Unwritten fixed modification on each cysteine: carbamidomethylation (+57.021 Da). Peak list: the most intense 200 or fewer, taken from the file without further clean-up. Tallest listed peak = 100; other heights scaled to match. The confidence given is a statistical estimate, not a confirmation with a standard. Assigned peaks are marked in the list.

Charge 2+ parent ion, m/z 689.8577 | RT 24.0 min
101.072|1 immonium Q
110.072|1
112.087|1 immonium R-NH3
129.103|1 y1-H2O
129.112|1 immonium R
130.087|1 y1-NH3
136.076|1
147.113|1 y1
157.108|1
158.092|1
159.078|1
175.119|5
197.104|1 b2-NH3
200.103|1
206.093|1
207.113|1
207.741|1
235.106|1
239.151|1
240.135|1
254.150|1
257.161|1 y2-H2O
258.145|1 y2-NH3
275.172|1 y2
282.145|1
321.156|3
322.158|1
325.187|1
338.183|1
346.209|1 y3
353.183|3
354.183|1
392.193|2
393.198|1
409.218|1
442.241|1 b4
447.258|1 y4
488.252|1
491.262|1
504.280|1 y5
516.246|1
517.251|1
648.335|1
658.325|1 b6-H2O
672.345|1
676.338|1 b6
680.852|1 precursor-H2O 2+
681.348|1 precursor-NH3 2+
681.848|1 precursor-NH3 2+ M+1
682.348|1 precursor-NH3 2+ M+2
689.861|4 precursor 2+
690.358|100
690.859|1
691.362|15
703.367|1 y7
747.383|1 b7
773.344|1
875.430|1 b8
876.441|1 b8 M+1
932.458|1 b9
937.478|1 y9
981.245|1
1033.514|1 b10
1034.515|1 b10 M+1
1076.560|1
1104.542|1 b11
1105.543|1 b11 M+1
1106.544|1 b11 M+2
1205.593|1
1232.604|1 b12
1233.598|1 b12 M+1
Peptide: GRLDSFAQGTAQK - almost certain
Elemental formula: C58H95N19O20
Theoretical neutral mass: 1377.7001 Da
Precursor error: +0.6 ppm
Share of listed intensity explained: 12%
Cleavages seen: 8 of 12
From protein: Enoyl-CoA hydratase/isomerase (Pden_2560, A1B553)

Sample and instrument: The sample originates from Paracoccus denitrificans PD1222. Experimental condition: strain: PD1222; material: cells; time: mid-exponential phase; extract: SDS lysate, tryptic peptides (SP3). Digestion enzyme: trypsin. The data come from Q Exactive.